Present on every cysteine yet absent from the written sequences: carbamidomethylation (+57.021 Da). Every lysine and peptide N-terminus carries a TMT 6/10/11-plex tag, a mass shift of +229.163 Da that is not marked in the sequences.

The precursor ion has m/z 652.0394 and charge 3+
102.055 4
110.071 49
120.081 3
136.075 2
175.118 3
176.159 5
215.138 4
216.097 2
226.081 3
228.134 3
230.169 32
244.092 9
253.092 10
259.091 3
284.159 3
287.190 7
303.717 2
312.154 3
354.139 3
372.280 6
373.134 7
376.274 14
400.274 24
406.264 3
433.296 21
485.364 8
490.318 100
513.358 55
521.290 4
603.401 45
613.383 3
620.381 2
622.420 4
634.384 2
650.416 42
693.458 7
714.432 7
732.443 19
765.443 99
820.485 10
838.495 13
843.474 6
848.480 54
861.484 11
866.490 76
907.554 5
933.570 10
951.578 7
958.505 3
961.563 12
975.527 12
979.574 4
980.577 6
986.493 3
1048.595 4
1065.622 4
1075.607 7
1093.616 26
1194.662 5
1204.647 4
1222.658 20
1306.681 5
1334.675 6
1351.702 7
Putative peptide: GLIHDTLNEELGGK
Estimated confidence: 99%
Close rivals: n/a
Mods: only the fixed ones
Molecular formula: C80[13C]8H146N20[15N]2O27
Precursor mass error: +1.4 ppm
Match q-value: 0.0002
Protein match: Tctex1 domain-containing protein 2 (NEMVEDRAFT_v1g115245, A7SEG2)
Protein's organism: Nematostella vectensis
Fragment ions: {"102.06": "immonium E", "110.07": "immonium H", "215.14": "internal TL", "216.10": "internal NE-CO", "226.08": "internal NE-H2O", "228.13": "internal LN", "230.17": "tag ion", "244.09": "internal NE", "253.09": "internal HD", "259.09": "internal EE", "287.19": "b1", "354.14": "internal HDT", "372.28": "a2", "373.13": "internal NEE", "376.27": "y1", "400.27": "b2", "433.30": "y2", "485.36": "a3", "490.32": "y3", "513.36": "b3", "603.40": "y4", "622.42": "a4", "650.42": "b4", "714.43": "y5-H2O", "732.44": "y5", "765.44": "b5", "838.50": "a6", "843.47": "y6-H2O", "848.48": "b6-H2O", "861.48": "y6", "866.49": "b6", "951.58": "a7", "958.51": "y7-NH3", "961.56": "b7-H2O", "975.53": "y7", "979.57": "b7", "1065.62": "a8", "1075.61": "b8-H2O", "1093.62": "b8", "1194.66": "a9", "1204.65": "b9-H2O", "1222.66": "b9", "1334.68": "b10-NH3", "1351.70": "b10"}

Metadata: The sample is from Nematostella vectensis. Experimental condition: material: decellularized mesoglea (extracellular matrix). Digestion protease: trypsin. Note that the instrument was Q Exactive.